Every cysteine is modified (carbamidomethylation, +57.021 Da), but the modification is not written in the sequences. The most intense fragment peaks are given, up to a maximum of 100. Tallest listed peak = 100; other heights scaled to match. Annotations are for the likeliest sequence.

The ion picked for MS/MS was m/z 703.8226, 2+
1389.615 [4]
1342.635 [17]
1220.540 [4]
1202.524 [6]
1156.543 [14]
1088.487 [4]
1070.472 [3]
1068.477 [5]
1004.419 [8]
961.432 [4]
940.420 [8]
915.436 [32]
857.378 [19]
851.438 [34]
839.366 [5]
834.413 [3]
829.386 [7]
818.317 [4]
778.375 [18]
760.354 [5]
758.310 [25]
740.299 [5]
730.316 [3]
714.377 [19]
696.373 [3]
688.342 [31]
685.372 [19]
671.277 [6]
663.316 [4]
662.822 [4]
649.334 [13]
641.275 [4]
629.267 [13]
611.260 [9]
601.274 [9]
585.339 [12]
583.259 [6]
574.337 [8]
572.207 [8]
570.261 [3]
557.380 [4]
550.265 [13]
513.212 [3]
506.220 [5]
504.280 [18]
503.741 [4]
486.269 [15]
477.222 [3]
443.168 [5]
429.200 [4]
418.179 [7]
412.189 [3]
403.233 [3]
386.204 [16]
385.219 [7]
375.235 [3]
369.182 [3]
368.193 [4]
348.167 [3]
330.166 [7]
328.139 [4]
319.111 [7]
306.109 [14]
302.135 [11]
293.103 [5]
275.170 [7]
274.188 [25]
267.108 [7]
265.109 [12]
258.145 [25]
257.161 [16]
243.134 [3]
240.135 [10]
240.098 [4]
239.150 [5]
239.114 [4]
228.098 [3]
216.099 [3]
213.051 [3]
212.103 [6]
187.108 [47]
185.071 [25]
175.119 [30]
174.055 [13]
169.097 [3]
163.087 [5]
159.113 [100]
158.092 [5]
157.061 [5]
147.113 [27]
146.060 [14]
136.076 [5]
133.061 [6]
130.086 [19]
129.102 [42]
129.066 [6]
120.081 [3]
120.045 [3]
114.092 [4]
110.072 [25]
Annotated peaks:
* 147.11 = y1 +K
* 275.17 = y2 +Q
* 403.23 = y3 +Q
* 550.27 = y4 +M(+15.99)
* 649.33 = y5 +V
* 778.38 = y6 +E
* 915.44 = y7 +H
* 1220.54 = y9 +DW(+3.99)
* 187.11 = b2 +SV
* 302.14 = b3 +D
* 629.27 = b5 +W(+3.99)H
* 758.31 = b6 +E
* 857.38 = b7 +V
* 1004.42 = b8 +M(+15.99)
* 129.10 = y1-H2O
* 130.09 = y1-NH3
* 257.16 = y2-H2O
* 258.15 = y2-NH3
* 385.22 = y3-H2O
* 386.20 = y3-NH3
* 486.27 = y4-CH4SO
* 585.34 = y5-CH4SO
* 714.38 = y6-CH4SO
* 851.44 = y7-CH4SO
* 1088.49 = y8-NH3
* 1156.54 = y9-CH4SO
* 1202.52 = y9-H2O
* 169.10 = b2-H2O
* 611.26 = b5-H2O
* 740.30 = b6-H2O
* 839.37 = b7-H2O
* 940.42 = b8-CH4SO
* 1068.48 = b9-CH4SO
* 159.11 = a2
* 601.27 = a5
* 730.32 = a6
* 829.39 = a7
* 239.11 = int. HE-CO
* 267.11 = int. HE
* 306.11 = int. DW(+3.99)
* 328.14 = int. W(+3.99)H
* 443.17 = int. DW(+3.99)H
* 513.21 = int. HEVM(+15.99)
* 572.21 = int. DW(+3.99)HE
* 110.07 = imm(H)
Proposed peptides:
- SVDW(+3.99)HEVM(+15.99)QQK: 90%
Mass error: +0.7 ppm
Intensity explained: 63%
Measured neutral mass: 1405.631 Da
Order not shown by the fragments: S1-V2

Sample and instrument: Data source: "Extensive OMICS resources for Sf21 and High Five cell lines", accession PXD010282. Organisms in this study: Spodoptera frugiperda and Trichoplusia ni. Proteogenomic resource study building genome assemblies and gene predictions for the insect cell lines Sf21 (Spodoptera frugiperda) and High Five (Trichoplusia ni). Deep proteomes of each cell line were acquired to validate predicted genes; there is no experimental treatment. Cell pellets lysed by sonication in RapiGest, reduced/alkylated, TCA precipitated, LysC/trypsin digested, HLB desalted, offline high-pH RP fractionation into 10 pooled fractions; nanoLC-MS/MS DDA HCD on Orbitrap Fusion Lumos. The sample: strain: Sf21; material: cells; extract: tryptic peptides, high pH reversed-phase prefractionated; method: MaxQuant Andromeda peak list, HCD FTMS. Digestion: trypsin. Fragment peaks have been charge-reduced to 1+ wherever their charge could be determined.